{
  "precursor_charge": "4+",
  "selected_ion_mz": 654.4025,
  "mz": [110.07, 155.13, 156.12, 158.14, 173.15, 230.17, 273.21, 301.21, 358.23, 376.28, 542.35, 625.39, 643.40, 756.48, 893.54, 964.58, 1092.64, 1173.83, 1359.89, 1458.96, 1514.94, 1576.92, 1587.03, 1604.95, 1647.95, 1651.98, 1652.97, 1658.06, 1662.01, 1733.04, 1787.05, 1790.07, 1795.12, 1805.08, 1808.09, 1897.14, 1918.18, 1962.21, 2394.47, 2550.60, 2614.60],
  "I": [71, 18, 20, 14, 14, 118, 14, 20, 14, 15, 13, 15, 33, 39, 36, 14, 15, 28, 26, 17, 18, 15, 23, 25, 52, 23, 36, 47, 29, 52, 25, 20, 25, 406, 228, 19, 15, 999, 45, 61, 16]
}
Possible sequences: {"(tmt)-QIATLHAQVADM(ox)K(tmt)K(tmt)K(tmt)": 0.90}
Theoretical neutral mass: 2613.5812 Da
Error: -0.1 ppm
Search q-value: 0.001
Protein: Myosin-9 (MYH9, P35579)
Protein positions: 1358-1372
Taxon: Homo sapiens
Measured neutral mass: 2613.581 Da
What each peak is:
intact tag: 230.17
imm(H): 110.07
y9-CH4SO: 1658.06
b5: 756.48
b6: 893.54
b4: 643.40
y4-CH4SO: 1173.83
y6-CH4SO: 1359.89
y10-CH4SO: 1795.12
y8-CH4SO: 1587.03
y7-CH4SO: 1458.96
precursor: 2614.60
y1: 376.28
b4-H2O: 625.39
b8: 1092.64
b7: 964.58
b1: 358.23
b3: 542.35

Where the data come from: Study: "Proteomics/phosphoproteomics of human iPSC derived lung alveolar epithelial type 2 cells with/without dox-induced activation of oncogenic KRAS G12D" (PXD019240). Sample from Homo sapiens. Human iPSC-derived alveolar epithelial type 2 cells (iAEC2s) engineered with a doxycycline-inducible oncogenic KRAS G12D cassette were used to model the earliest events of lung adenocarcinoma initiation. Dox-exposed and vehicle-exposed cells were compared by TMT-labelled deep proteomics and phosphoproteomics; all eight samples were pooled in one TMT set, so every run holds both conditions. Sample details: strain: iPSC line with NKX2-1 GFP and SFTPC tdTomato reporters; material: iPSC-derived alveolar epithelial type 2 cells; genotype: doxycycline-inducible KRAS G12D in AAVS1; extract: whole proteome; tmt mix: doxycycline vs vehicle. Proteolytic enzyme: trypsin. These spectra were measured on Q Exactive HF-X. Where isotope peaks gave a fragment's charge, it was converted to its singly charged m/z.